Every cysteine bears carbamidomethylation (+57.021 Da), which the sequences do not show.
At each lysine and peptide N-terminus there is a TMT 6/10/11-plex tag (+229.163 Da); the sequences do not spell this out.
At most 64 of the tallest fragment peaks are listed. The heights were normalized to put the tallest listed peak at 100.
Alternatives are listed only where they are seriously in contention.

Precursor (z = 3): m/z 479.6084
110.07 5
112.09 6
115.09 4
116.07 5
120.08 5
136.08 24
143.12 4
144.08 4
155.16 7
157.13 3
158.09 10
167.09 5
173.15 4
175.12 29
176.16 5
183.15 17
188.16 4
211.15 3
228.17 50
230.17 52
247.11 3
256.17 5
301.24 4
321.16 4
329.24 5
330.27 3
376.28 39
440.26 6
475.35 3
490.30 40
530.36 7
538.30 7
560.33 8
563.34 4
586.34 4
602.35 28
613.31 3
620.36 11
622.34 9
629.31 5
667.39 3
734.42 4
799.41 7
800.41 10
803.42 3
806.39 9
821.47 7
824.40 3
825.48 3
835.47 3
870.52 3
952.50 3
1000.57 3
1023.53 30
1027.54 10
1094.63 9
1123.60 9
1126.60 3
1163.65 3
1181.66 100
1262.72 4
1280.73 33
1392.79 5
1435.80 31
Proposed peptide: RTDTPVTVYR
Confidence: 98%
Other possibilities: -
Modified residues: only the fixed ones | Theoretical neutral mass: 1435.7986 Da | Explained intensity: 24% | Cleavages seen: 5 of 9 | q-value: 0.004 | Taxon: Cupriavidus necator | Observed mass: 1435.803 Da | Specificity: one end was not made by the enzyme
Peak annotations: 175.12 = y1; 538.30 = y4; 734.42 = y6; 835.47 = y7; 602.35 = b3; 1000.57 = b7; 1262.72 = b9; 158.09 = y1-NH3; 321.16 = y2-NH3; 112.09 = R-NH3 immonium; 136.08 = Y immonium; 230.17 = cleaved tag

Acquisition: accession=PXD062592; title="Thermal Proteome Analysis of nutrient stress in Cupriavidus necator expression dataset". Organism: Cupriavidus necator H16. Sample conditions: strain: H16; material: cells. Cleaved with trypsin. Mass spectrometer: Q Exactive. Note that fragments of known charge are reported as if singly charged.